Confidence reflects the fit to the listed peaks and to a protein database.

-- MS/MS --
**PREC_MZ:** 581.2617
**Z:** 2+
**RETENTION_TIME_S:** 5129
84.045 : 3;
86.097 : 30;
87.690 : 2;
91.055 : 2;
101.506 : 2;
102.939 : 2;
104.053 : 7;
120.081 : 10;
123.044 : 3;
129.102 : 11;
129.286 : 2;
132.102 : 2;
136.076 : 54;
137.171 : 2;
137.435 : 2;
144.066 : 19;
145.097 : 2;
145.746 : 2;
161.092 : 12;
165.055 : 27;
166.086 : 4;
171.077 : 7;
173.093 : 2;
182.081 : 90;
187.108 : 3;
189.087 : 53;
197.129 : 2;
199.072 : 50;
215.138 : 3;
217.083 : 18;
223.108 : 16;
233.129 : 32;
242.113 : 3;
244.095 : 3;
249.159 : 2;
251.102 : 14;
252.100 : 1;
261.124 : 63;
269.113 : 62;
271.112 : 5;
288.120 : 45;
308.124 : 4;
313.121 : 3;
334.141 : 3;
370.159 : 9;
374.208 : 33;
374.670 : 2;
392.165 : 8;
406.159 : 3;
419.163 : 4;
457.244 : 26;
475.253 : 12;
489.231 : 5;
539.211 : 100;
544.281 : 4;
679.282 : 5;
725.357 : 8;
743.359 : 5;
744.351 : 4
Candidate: DTAMPYLTSY - high
Share of listed intensity explained: 67%
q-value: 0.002
Protein match: YTH domain-containing family protein 2 (YTHDF2, Q9Y5A9)
Species: Homo sapiens
Fragment ions: 182.08 -> y1; 269.11 -> y2; 370.16 -> y3; 743.36 -> y6; 217.08 -> b2; 288.12 -> b3; 419.16 -> b4; 679.28 -> b6; 251.10 -> y2-H2O; 725.36 -> y6-H2O; 199.07 -> b2-H2O; 189.09 -> a2; 145.10 -> int(TA-CO); 173.09 -> int(TA); 197.13 -> int(LT-H2O); 215.14 -> int(LT); 233.13 -> int(PY-CO); 261.12 -> int(PY); 374.21 -> int(PYL); 392.17 -> int(MPY); 475.25 -> int(PYLT); 86.10 -> immonium L/I; 104.05 -> immonium M; 136.08 -> immonium Y

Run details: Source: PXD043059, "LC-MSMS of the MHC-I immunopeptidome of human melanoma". Species of origin: Homo sapiens. Experimental condition: extract: MHC class I immunoprecipitated peptides. No protease step here; the peptides were measured undigested. Measurements were performed with orbitrap as the instrument.